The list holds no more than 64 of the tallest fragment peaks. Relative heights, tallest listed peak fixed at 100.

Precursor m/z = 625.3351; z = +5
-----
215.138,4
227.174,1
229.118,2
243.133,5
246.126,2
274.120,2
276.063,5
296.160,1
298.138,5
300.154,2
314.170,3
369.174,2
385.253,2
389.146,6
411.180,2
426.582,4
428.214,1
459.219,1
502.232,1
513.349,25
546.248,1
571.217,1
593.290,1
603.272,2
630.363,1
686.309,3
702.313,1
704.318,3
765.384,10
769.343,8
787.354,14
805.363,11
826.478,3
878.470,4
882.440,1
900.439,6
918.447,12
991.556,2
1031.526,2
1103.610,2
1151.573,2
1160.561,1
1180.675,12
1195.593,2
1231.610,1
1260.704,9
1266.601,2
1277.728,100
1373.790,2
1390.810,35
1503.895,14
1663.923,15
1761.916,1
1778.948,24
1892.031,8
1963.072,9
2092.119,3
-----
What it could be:
#1 KDGSASGTTLLEALDC(cam)ILPPTRPTDKPLR 99%
Order taken from the database: K1-A5, P20-R22, P23-D25, P27-R29
Peak labels: TL internal at 215.138, LL internal at 227.174, LD internal at 229.118, LE internal at 243.133, C(cam)I-CO internal at 246.126, C(cam)I internal at 274.120, DC(cam) internal at 276.063, PPT internal at 296.160, ALD internal at 300.154, LEA internal at 314.170, y3+ at 385.253, LDC(cam) internal at 389.146, y11+++ at 426.582, b5+ at 459.219, LDC(cam)I internal at 502.232, y4+ at 513.349, b6+ at 546.248, b7+ at 603.272, y11-H2O++ at 630.363, b8-H2O+ at 686.309, b8+ at 704.318, b9-H2O+ at 787.354, b9+ at 805.363, y7+ at 826.478, b10-H2O+ at 900.439, b10+ at 918.447, b11+ at 1031.526, b12+ at 1160.561, y10+ at 1180.675, b13+ at 1231.610, y22++ at 1260.704, y11+ at 1277.728, y12-NH3+ at 1373.790, y12+ at 1390.810, y13+ at 1503.895, y14+ at 1663.923, y15-NH3+ at 1761.916, y15+ at 1778.948, y16+ at 1892.031, y17+ at 1963.072, y18+ at 2092.119

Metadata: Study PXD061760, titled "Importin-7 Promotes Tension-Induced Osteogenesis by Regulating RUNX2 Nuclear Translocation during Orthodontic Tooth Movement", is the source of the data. The sample under study is from Rattus norvegicus. Recorded for this sample: material: bone marrow mesenchymal stem cells (lysate); pull-down: IgG control; extract: immunoprecipitate. Digestion was done with trypsin. The experiment used Q Exactive as its mass spectrometer. The peak lists were processed by MaxQuant, which moves fragments of known charge to their 1+ m/z.